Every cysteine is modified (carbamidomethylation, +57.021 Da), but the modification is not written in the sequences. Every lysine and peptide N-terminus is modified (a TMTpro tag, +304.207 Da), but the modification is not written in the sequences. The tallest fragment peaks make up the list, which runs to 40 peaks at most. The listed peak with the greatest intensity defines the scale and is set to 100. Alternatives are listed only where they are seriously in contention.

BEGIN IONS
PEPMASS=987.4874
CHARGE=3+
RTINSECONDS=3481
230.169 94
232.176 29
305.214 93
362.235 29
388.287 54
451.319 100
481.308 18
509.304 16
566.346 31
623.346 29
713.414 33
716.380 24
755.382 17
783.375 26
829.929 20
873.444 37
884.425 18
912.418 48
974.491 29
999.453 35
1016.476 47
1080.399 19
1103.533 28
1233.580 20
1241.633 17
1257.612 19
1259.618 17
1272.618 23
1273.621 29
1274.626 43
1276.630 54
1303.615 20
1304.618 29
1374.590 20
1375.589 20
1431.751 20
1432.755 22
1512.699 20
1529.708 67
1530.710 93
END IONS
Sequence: GFNCESKPEAEETCFDK
How sure: almost certain
Molecular formula: C109[13C]21H201N25[15N]6O42S2
Precursor mass error: -3.7 ppm
Intensity explained: 61%
Bond coverage: 14 of 16
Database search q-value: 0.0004
From protein: Fibronectin (FN1, P02751)
Position in protein: 84-100
Organism: Homo sapiens
Precursor neutral mass: 2959.440 Da
Stretches of unproven order: P8-E9, A10-E11
Assignments:
305.214	intact tag
362.235	b1
451.319	y1
481.308	a2
509.304	b2
566.346	y2
623.346	b3
713.414	y3
716.380	b7++
755.382	a4
783.375	b4
873.444	y4
884.425	a5
912.418	b5
974.491	y5
999.453	b6
1103.533	y6
1303.615	y8
1304.618	y8 isotope
1431.751	b7
1432.755	b7 isotope
1529.708	y10
1530.710	y10 isotope

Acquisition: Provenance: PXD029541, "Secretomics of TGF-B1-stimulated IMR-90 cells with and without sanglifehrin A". Sample species: Homo sapiens. Sample details: strain: IMR-90; material: lung fibroblast culture supernatant (secretome); method: TMT multiplexed, Orbitrap Fusion Lumos; extract: tryptic peptides. Digestion of the proteins employed trypsin.